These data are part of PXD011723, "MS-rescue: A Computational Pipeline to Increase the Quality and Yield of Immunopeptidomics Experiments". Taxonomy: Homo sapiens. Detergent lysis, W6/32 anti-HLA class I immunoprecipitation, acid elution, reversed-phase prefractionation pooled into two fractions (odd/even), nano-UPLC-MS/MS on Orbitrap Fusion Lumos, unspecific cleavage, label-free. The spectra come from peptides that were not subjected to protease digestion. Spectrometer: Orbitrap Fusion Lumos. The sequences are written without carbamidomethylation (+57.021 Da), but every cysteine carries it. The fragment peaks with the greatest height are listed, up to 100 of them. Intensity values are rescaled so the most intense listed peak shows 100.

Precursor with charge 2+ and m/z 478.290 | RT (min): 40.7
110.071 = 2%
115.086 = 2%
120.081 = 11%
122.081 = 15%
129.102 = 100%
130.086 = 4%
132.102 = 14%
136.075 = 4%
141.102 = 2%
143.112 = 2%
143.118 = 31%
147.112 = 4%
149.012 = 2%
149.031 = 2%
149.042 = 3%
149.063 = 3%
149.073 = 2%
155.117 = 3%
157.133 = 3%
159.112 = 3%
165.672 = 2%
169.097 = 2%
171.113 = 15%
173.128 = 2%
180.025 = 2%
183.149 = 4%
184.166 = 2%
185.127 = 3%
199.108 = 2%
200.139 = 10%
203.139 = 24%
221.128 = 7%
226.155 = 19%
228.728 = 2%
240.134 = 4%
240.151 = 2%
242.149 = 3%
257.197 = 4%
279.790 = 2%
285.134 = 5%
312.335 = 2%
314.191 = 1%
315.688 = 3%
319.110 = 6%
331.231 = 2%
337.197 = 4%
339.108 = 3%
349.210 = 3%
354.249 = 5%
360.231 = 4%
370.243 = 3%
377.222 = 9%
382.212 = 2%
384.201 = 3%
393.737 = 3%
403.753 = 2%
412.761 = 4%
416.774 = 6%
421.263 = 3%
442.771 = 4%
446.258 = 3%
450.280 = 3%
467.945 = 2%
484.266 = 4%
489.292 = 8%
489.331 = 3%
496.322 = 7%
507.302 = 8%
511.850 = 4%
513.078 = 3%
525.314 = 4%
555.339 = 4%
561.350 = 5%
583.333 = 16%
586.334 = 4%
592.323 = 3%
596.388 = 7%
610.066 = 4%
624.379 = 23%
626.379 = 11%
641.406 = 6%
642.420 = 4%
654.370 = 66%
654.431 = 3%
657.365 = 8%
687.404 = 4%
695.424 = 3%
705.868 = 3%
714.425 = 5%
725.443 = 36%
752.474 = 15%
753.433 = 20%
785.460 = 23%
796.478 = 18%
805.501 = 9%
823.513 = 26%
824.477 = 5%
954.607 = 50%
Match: AVAKHFVAL
Conf.: confident, 99%
Chemical formula: C46H74N12O10
Intensity explained: 40%
Bond coverage: 8 of 8
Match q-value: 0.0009
From protein: Glucose-6-phosphate isomerase (GPI, P06744)
Location: 238-246
Residues the ladder does not order: none
Interpreted peaks: y1 = 132.102 | y2 = 203.139 | y5 = 586.334 | y6 = 714.425 | y7 = 785.460 | y8++ = 442.771 | b2 = 171.113 | b3 = 242.149 | b4 = 370.243 | b5 = 507.302 | b6 = 654.370 | b7 = 753.433 | b7++ = 377.222 | b8 = 824.477 | y2-H2O = 185.127 | b5-H2O = 489.292 | a2 = 143.118 | a6 = 626.379 | a7 = 725.443 | a8 = 796.478 | internal AKH = 337.197 | internal HFV = 384.201 | internal AKHF = 484.266 | immonium H = 110.071 | immonium F = 120.081